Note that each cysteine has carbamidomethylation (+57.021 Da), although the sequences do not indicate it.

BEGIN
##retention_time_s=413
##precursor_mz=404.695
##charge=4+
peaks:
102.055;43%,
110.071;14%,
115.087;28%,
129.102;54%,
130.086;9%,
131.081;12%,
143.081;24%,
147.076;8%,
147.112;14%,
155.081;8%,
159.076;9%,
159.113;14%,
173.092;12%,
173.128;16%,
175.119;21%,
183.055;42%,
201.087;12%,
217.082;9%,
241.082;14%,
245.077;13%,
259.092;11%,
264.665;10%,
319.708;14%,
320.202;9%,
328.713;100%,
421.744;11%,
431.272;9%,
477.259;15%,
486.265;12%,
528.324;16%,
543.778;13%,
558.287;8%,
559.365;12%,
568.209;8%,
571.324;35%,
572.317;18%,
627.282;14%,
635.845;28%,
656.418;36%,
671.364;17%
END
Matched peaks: 147.112 [y1] | 431.272 [y3] | 559.365 [y4] | 656.418 [y5] | 328.713 [y5^2+] | 421.744 [y7^2+] | 486.265 [y8^2+] | 543.778 [y9^2+] | 143.081 [b2] | 129.102 [y1-H2O] | 130.086 [y1-NH3] | 320.202 [y5-NH3^2+] | 477.259 [y8-H2O^2+] | 115.087 [a2] | 102.055 [immonium E]
Candidate peptides:
1. AAEEEDEADPKRQK - 0.99
Calculated monoisotopic mass: 1614.7485 Da; Share of listed intensity explained: 50%; Bonds covered: 8 of 13; Protein's organism: Homo sapiens; Measured neutral mass: 1614.751 Da

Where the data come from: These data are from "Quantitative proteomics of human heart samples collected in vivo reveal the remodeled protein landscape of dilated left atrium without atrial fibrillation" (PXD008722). The origin of the sample is Homo sapiens. Sample conditions: material: right atrium biopsy; clinical group: mitral valve regurgitation; fraction: 2. Enzyme: trypsin. Fragmentation by HCD; spectra measured on Q Exactive.